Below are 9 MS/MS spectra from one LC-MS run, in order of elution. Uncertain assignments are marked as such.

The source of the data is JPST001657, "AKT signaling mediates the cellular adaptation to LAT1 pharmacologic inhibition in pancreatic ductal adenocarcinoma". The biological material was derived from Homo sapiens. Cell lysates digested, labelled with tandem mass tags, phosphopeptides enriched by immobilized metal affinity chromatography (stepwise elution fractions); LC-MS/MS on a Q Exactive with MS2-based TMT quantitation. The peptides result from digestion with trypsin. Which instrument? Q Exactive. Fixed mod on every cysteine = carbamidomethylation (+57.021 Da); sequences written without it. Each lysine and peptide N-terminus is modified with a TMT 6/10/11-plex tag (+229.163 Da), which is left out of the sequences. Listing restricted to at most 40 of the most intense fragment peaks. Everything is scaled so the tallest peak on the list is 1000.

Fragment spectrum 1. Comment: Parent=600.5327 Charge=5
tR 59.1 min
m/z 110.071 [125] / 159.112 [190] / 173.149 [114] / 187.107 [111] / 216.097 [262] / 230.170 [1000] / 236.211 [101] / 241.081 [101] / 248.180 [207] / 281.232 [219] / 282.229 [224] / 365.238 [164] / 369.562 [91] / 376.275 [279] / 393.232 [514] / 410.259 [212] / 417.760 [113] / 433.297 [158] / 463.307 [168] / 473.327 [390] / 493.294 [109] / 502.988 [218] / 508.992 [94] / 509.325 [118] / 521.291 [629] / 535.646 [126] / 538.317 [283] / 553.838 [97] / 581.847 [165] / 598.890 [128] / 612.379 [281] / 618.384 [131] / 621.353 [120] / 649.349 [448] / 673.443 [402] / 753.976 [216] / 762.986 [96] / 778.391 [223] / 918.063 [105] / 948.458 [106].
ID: YQQETSVSQLPGRPKS(ph)PLSK via the M+1 peak
ID confidence: highly likely, 95%
PTMs: phosphorylation on S16
Chemical formula: C121[13C]12H221N31[15N]3O41P
Taxon: Homo sapiens
Peak labels:
m/z 110.071 [125] [n/a] / 159.112 [190] [internal-SV-CO] / 173.149 [114] [n/a] / 187.107 [111] [internal-SV] / 216.097 [262] [internal-SQ] / 230.170 [1000] [whole tag] / 236.211 [101] [n/a] / 241.081 [101] [n/a] / 248.180 [207] [n/a] / 281.232 [219] [n/a] / 282.229 [224] [n/a] / 365.238 [164] [a1] / 369.562 [91] [n/a] / 376.275 [279] [y1] / 393.232 [514] [b1] / 410.259 [212] [n/a] / 417.760 [113] [n/a] / 433.297 [158] [n/a] / 463.307 [168] [y2] / 473.327 [390] [n/a] / 493.294 [109] [a2] / 502.988 [218] [n/a] / 508.992 [94] [n/a] / 509.325 [118] [n/a] / 521.291 [629] [b2] / 535.646 [126] [y10^3] / 538.317 [283] [n/a] / 553.838 [97] [n/a] / 581.847 [165] [n/a] / 598.890 [128] [y7-H3PO4^2] / 612.379 [281] [n/a] / 618.384 [131] [n/a] / 621.353 [120] [a3] / 649.349 [448] [b3] / 673.443 [402] [y4] / 753.976 [216] [y10-H3PO4^2] / 762.986 [96] [n/a] / 778.391 [223] [b4] / 918.063 [105] [y13-H3PO4^2] / 948.458 [106] [b6-H2O].

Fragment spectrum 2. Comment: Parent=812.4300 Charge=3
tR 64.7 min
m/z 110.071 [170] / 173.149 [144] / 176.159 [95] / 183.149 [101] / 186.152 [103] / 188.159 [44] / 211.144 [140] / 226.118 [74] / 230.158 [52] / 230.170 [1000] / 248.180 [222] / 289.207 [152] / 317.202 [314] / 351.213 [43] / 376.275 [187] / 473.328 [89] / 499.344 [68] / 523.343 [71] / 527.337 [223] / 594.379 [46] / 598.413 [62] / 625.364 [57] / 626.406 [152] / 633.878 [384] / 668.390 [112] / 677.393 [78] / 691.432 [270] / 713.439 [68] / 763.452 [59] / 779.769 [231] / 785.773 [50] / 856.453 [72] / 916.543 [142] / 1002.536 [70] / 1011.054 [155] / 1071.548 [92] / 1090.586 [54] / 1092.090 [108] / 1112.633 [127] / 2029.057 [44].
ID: SPLVSSSDS(ph)PPRPQPAFK
ID confidence: highly likely, 90%
PTMs: phosphorylation on S9
Chemical formula: C100[13C]8H174N25[15N]2O34P
Taxon: Homo sapiens
Peak labels:
m/z 110.071 [170] [n/a] / 173.149 [144] [n/a] / 176.159 [95] [n/a] / 183.149 [101] [internal-PL-CO] / 186.152 [103] [n/a] / 188.159 [44] [n/a] / 211.144 [140] [internal-PL] / 226.118 [74] [internal-PQ] / 230.158 [52] [n/a] / 230.170 [1000] [whole tag] / 248.180 [222] [n/a] / 289.207 [152] [a1] / 317.202 [314] [b1] / 351.213 [43] [internal-PPR] / 376.275 [187] [y1] / 473.328 [89] [n/a] / 499.344 [68] [a3] / 523.343 [71] [y2] / 527.337 [223] [b3] / 594.379 [46] [y3] / 598.413 [62] [a4] / 625.364 [57] [y9-NH3^2] / 626.406 [152] [b4] / 633.878 [384] [y9^2] / 668.390 [112] [y10-H3PO4^2] / 677.393 [78] [n/a] / 691.432 [270] [y4] / 713.439 [68] [b5] / 763.452 [59] [n/a] / 779.769 [231] [p-H3PO4^3] / 785.773 [50] [n/a] / 856.453 [72] [y14-H3PO4^2] / 916.543 [142] [y6] / 1002.536 [70] [b8] / 1011.054 [155] [y17-H3PO4^2] / 1071.548 [92] [b9-H3PO4] / 1090.586 [54] [n/a] / 1092.090 [108] [n/a] / 1112.633 [127] [n/a] / 2029.057 [44] [n/a].

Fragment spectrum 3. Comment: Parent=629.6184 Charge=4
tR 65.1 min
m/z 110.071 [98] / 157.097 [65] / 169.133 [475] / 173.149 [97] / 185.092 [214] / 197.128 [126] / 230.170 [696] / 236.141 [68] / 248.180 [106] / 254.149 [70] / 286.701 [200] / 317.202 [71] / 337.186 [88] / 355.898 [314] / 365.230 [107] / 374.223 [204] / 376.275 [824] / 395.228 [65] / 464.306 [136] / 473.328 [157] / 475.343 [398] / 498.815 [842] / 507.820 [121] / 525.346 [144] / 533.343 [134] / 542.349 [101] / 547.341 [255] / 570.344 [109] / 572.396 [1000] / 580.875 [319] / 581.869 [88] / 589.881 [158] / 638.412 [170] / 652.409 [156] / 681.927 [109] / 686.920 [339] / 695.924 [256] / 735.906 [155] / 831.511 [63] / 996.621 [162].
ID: SGPVKS(ph)PPLSPVGTTPVK
ID confidence: almost certain, 98%
PTMs: phosphorylation on S6
Chemical formula: C103[13C]12H195N23[15N]3O33P
Taxon: Homo sapiens
Peak labels:
m/z 110.071 [98] [n/a] / 157.097 [65] [internal-VG] / 169.133 [475] [internal-PV-CO] / 173.149 [97] [n/a] / 185.092 [214] [internal-SP] / 197.128 [126] [internal-PV] / 230.170 [696] [whole tag] / 236.141 [68] [n/a] / 248.180 [106] [n/a] / 254.149 [70] [internal-GPV] / 286.701 [200] [y3^2] / 317.202 [71] [b1] / 337.186 [88] [n/a] / 355.898 [314] [n/a] / 365.230 [107] [n/a] / 374.223 [204] [b2] / 376.275 [824] [y1] / 395.228 [65] [internal-PPLS] / 464.306 [136] [b5^2] / 473.328 [157] [n/a] / 475.343 [398] [y2] / 498.815 [842] [b6-H3PO4^2] / 507.820 [121] [n/a] / 525.346 [144] [n/a] / 533.343 [134] [n/a] / 542.349 [101] [a4] / 547.341 [255] [b7-H3PO4^2] / 570.344 [109] [b4] / 572.396 [1000] [y3] / 580.875 [319] [n/a] / 581.869 [88] [n/a] / 589.881 [158] [n/a] / 638.412 [170] [n/a] / 652.409 [156] [b9-H3PO4^2] / 681.927 [109] [n/a] / 686.920 [339] [n/a] / 695.924 [256] [b10-H3PO4^2] / 735.906 [155] [b10-H2O^2] / 831.511 [63] [y6] / 996.621 [162] [b6-H3PO4].

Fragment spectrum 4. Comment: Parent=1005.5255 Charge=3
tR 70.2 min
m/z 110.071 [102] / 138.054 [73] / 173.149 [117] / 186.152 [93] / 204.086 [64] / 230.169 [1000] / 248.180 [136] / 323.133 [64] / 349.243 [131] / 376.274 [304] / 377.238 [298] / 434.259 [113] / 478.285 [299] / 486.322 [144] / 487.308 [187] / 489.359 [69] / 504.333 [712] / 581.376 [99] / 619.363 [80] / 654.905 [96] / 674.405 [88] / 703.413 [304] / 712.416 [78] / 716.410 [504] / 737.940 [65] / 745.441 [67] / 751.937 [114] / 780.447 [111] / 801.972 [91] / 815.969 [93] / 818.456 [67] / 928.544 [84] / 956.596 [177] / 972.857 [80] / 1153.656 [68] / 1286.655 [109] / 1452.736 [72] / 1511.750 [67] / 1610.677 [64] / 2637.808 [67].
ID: FTPVASKFSPGAPGGS(ph)GSQPN(deam)QK
ID confidence: more likely than not, 80%
Next best: FTPVASKFS(ph)PGAPGGSGSQPNQK via the M+1 peak, less likely, 5%
Taxon: Homo sapiens
Peak labels (first sequence):
m/z 110.071 [102] [n/a] / 138.054 [73] [n/a] / 173.149 [117] [n/a] / 186.152 [93] [n/a] / 204.086 [64] [n/a] / 230.169 [1000] [whole tag] / 248.180 [136] [n/a] / 323.133 [64] [n/a] / 349.243 [131] [a1] / 376.274 [304] [y1] / 377.238 [298] [b1] / 434.259 [113] [n/a] / 478.285 [299] [b2] / 486.322 [144] [y2-H2O] / 487.308 [187] [y2-NH3] / 489.359 [69] [n/a] / 504.333 [712] [y2] / 581.376 [99] [n/a] / 619.363 [80] [y3] / 654.905 [96] [n/a] / 674.405 [88] [b4] / 703.413 [304] [b9-H2O^2] / 712.416 [78] [b9^2] / 716.410 [504] [y4] / 737.940 [65] [n/a] / 745.441 [67] [b5] / 751.937 [114] [b10-H2O^2] / 780.447 [111] [b11-H2O^2] / 801.972 [91] [n/a] / 815.969 [93] [b12-H2O^2] / 818.456 [67] [n/a] / 928.544 [84] [n/a] / 956.596 [177] [n/a] / 972.857 [80] [p-H3PO4^3] / 1153.656 [68] [n/a] / 1286.655 [109] [n/a] / 1452.736 [72] [n/a] / 1511.750 [67] [n/a] / 1610.677 [64] [n/a] / 2637.808 [67] [n/a].

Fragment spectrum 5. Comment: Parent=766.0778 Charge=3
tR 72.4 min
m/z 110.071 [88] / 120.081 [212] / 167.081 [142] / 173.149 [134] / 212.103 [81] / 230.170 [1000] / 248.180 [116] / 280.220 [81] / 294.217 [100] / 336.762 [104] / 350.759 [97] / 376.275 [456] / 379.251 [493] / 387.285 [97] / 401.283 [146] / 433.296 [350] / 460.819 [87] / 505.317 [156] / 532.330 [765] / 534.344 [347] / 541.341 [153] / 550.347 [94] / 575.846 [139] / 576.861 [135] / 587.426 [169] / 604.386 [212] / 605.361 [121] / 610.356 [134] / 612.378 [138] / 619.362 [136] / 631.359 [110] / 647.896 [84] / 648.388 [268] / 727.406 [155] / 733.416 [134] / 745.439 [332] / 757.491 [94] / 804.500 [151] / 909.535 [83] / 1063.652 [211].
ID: KLTFDSSFS(ph)PNTGK
ID confidence: more likely than not, 75%
Next best: KLTFDSS(ph)FSPNTGK, less likely, 20%
Taxon: Homo sapiens
Peak labels (first sequence):
m/z 110.071 [88] [n/a] / 120.081 [212] [immonium F] / 167.081 [142] [n/a] / 173.149 [134] [n/a] / 212.103 [81] [internal-PN] / 230.170 [1000] [whole tag] / 248.180 [116] [n/a] / 280.220 [81] [n/a] / 294.217 [100] [b1^2] / 336.762 [104] [n/a] / 350.759 [97] [b2^2] / 376.275 [456] [y1] / 379.251 [493] [n/a] / 387.285 [97] [n/a] / 401.283 [146] [b3^2] / 433.296 [350] [y2] / 460.819 [87] [n/a] / 505.317 [156] [n/a] / 532.330 [765] [b5^2] / 534.344 [347] [y3] / 541.341 [153] [n/a] / 550.347 [94] [n/a] / 575.846 [139] [b6^2] / 576.861 [135] [n/a] / 587.426 [169] [b1] / 604.386 [212] [n/a] / 605.361 [121] [n/a] / 610.356 [134] [b7-H2O^2] / 612.378 [138] [n/a] / 619.362 [136] [b7^2] / 631.359 [110] [y4-NH3] / 647.896 [84] [n/a] / 648.388 [268] [y4] / 727.406 [155] [b9-H3PO4^2] / 733.416 [134] [p-H3PO4^3] / 745.439 [332] [y5] / 757.491 [94] [n/a] / 804.500 [151] [n/a] / 909.535 [83] [n/a] / 1063.652 [211] [b5].

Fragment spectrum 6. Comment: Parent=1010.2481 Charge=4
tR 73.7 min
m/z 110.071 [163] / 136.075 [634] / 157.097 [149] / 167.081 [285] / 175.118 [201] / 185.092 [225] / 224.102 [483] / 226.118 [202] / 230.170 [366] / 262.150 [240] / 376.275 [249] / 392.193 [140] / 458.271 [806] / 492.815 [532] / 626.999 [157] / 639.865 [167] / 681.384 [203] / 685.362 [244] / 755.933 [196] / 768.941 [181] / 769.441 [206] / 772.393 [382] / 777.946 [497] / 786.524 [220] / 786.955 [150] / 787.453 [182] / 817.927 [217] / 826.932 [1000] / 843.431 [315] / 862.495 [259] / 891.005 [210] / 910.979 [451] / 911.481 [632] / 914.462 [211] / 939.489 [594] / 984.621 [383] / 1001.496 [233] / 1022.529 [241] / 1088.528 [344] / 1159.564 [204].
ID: INKTS(ph)PVTASDPAGPSYAAATLQASSAASSAS(ph)PVSR via the M+1 peak
ID confidence: about even, 60%
Next best: INKTS(ph)PVTASDPAGPSYAAATLQASSAASS(ph)ASPVSR via the M+1 peak, less likely, 10%; INKT(ph)SPVTASDPAGPSYAAATLQASSAASSAS(ph)PVSR via the M+1 peak, less likely, 10%
Taxon: Homo sapiens
Peak labels (first sequence):
m/z 110.071 [163] [n/a] / 136.075 [634] [immonium Y] / 157.097 [149] [internal-PS-CO] / 167.081 [285] [internal-PS-H2O] / 175.118 [201] [y1] / 185.092 [225] [internal-PS] / 224.102 [483] [n/a] / 226.118 [202] [internal-PAG] / 230.170 [366] [whole tag] / 262.150 [240] [y2] / 376.275 [249] [n/a] / 392.193 [140] [n/a] / 458.271 [806] [y4] / 492.815 [532] [b5-H3PO4^2] / 626.999 [157] [n/a] / 639.865 [167] [b7^2] / 681.384 [203] [b8-H2O^2] / 685.362 [244] [y7-H3PO4] / 755.933 [196] [n/a] / 768.941 [181] [n/a] / 769.441 [206] [n/a] / 772.393 [382] [y8-H3PO4] / 777.946 [497] [b11-H3PO4^2] / 786.524 [220] [n/a] / 786.955 [150] [n/a] / 787.453 [182] [n/a] / 817.927 [217] [b11-H2O^2] / 826.932 [1000] [b11^2] / 843.431 [315] [y9-H3PO4] / 862.495 [259] [n/a] / 891.005 [210] [n/a] / 910.979 [451] [b13^2] / 911.481 [632] [b13^2+i] / 914.462 [211] [y10-H3PO4] / 939.489 [594] [b14^2] / 984.621 [383] [b5-H3PO4] / 1001.496 [233] [y11-H3PO4] / 1022.529 [241] [b16-H2O^2] / 1088.528 [344] [y12-H3PO4] / 1159.564 [204] [y13-H3PO4].

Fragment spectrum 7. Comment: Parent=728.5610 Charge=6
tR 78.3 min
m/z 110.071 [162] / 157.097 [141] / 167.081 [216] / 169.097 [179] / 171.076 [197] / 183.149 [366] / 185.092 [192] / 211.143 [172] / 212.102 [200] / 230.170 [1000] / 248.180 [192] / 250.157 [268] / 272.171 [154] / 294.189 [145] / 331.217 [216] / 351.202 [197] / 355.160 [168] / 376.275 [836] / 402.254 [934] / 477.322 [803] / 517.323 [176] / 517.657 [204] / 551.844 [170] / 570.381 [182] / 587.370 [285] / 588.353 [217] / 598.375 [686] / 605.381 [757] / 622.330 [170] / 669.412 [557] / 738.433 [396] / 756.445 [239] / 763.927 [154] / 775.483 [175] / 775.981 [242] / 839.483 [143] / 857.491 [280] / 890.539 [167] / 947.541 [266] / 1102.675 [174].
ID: TAPVASTPSST(ph)PIPALSPPTKVPEPNENVGDAVQTK via the M+1 peak
ID confidence: less likely, 30%
Next best: TAPVASTPSSTPIPALS(ph)PPTKVPEPNENVGDAVQTK via the M+1 peak, less likely, 30%; TAPVASTPS(ph)STPIPALSPPTKVPEPNENVGDAVQTK via the M+1 peak, less likely, 10%; TAPVASTPSS(ph)TPIPALSPPTKVPEPNENVGDAVQTK via the M+1 peak, less likely, 10%
Peak labels (first sequence):
m/z 110.071 [162] [n/a] / 157.097 [141] [internal-VG] / 167.081 [216] [internal-PS-H2O] / 169.097 [179] [internal-AP] / 171.076 [197] [n/a] / 183.149 [366] [internal-PI-CO] / 185.092 [192] [internal-PS] / 211.143 [172] [internal-PI] / 212.102 [200] [internal-PN] / 230.170 [1000] [whole tag] / 248.180 [192] [n/a] / 250.157 [268] [n/a] / 272.171 [154] [n/a] / 294.189 [145] [y3-H2O^2] / 331.217 [216] [b1] / 351.202 [197] [n/a] / 355.160 [168] [n/a] / 376.275 [836] [y1] / 402.254 [934] [b2] / 477.322 [803] [y2] / 517.323 [176] [n/a] / 517.657 [204] [n/a] / 551.844 [170] [n/a] / 570.381 [182] [a4] / 587.370 [285] [y3-H2O] / 588.353 [217] [y3-NH3] / 598.375 [686] [b4] / 605.381 [757] [y3] / 622.330 [170] [n/a] / 669.412 [557] [b5] / 738.433 [396] [b6-H2O] / 756.445 [239] [b6] / 763.927 [154] [n/a] / 775.483 [175] [y5] / 775.981 [242] [n/a] / 839.483 [143] [b7-H2O] / 857.491 [280] [b7] / 890.539 [167] [n/a] / 947.541 [266] [y7] / 1102.675 [174] [n/a].

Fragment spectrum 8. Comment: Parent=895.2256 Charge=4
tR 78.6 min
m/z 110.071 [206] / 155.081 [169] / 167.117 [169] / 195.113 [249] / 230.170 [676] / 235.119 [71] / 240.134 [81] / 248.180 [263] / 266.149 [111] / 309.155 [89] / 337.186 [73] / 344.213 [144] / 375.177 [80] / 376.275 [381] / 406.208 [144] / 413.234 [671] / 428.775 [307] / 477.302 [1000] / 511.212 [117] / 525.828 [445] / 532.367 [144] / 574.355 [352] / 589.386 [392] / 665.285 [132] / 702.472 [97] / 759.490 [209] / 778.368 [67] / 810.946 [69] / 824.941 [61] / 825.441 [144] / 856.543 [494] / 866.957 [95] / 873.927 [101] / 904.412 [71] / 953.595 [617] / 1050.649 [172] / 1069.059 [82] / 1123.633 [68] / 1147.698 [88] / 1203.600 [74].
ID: NS(ph)PGLGSLVSPHGPHM(ox)PPAASIPPPPGLGGVK via the M+1 peak
ID confidence: highly likely, 90%
PTMs: phosphorylation on S2 and oxidation on M16
Chemical formula: C152[13C]8H257N40[15N]2O46PS
Taxon: Homo sapiens
Peak labels:
m/z 110.071 [206] [immonium H] / 155.081 [169] [internal-PG] / 167.117 [169] [internal-PP-CO] / 195.113 [249] [internal-PP] / 230.170 [676] [whole tag] / 235.119 [71] [internal-PH] / 240.134 [81] [internal-PAA] / 248.180 [263] [n/a] / 266.149 [111] [internal-PPA] / 309.155 [89] [n/a] / 337.186 [73] [internal-PPAA] / 344.213 [144] [b1] / 375.177 [80] [n/a] / 376.275 [381] [y1] / 406.208 [144] [n/a] / 413.234 [671] [b2-H3PO4] / 428.775 [307] [y7^2] / 477.302 [1000] [y8^2] / 511.212 [117] [b2] / 525.828 [445] [y9^2] / 532.367 [144] [y3] / 574.355 [352] [y10^2] / 589.386 [392] [y4] / 665.285 [132] [b4] / 702.472 [97] [y5] / 759.490 [209] [y6] / 778.368 [67] [b5] / 810.946 [69] [n/a] / 824.941 [61] [b15-H3PO4^2] / 825.441 [144] [b15-H3PO4^2+i] / 856.543 [494] [y7] / 866.957 [95] [n/a] / 873.927 [101] [b15^2] / 904.412 [71] [b7-H2O] / 953.595 [617] [y8] / 1050.649 [172] [y9] / 1069.059 [82] [n/a] / 1123.633 [68] [b10-H3PO4] / 1147.698 [88] [y10] / 1203.600 [74] [b10-H2O].

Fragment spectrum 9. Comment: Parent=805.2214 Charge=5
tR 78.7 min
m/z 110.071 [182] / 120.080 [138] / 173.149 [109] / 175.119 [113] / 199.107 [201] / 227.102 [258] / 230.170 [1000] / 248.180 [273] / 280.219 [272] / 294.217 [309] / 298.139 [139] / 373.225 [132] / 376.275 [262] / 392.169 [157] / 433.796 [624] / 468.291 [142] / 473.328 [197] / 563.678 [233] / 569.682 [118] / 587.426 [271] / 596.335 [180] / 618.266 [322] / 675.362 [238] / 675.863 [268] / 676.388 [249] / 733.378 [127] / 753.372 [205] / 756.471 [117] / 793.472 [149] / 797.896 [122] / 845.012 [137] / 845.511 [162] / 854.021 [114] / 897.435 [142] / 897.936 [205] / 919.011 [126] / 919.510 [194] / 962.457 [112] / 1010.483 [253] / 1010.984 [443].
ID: KPLS(ph)PVRDNIQLTPEAEEDIFNKPECGR via the M+2 peak
ID confidence: more likely than not, 75%
Next best: KPLSPVRDNIQLT(ph)PEAEEDIFNKPECGR via the M+2 peak, less likely, 10%
Taxon: Homo sapiens
Peak labels (first sequence):
m/z 110.071 [182] [n/a] / 120.080 [138] [immonium F] / 173.149 [109] [n/a] / 175.119 [113] [y1] / 199.107 [201] [n/a] / 227.102 [258] [n/a] / 230.170 [1000] [whole tag] / 248.180 [273] [n/a] / 280.219 [272] [n/a] / 294.217 [309] [b1^2] / 298.139 [139] [internal-PEA] / 373.225 [132] [n/a] / 376.275 [262] [n/a] / 392.169 [157] [y3] / 433.796 [624] [b4-H3PO4^2] / 468.291 [142] [n/a] / 473.328 [197] [n/a] / 563.678 [233] [n/a] / 569.682 [118] [n/a] / 587.426 [271] [b1] / 596.335 [180] [b11^3] / 618.266 [322] [y5] / 675.362 [238] [y9^2] / 675.863 [268] [y9^2+i] / 676.388 [249] [n/a] / 733.378 [127] [n/a] / 753.372 [205] [n/a] / 756.471 [117] [n/a] / 793.472 [149] [n/a] / 797.896 [122] [n/a] / 845.012 [137] [b11-H3PO4^2] / 845.511 [162] [b11-H3PO4^2+i] / 854.021 [114] [n/a] / 897.435 [142] [y13^2] / 897.936 [205] [y13^2+i] / 919.011 [126] [n/a] / 919.510 [194] [n/a] / 962.457 [112] [n/a] / 1010.483 [253] [y15^2] / 1010.984 [443] [y15^2+i].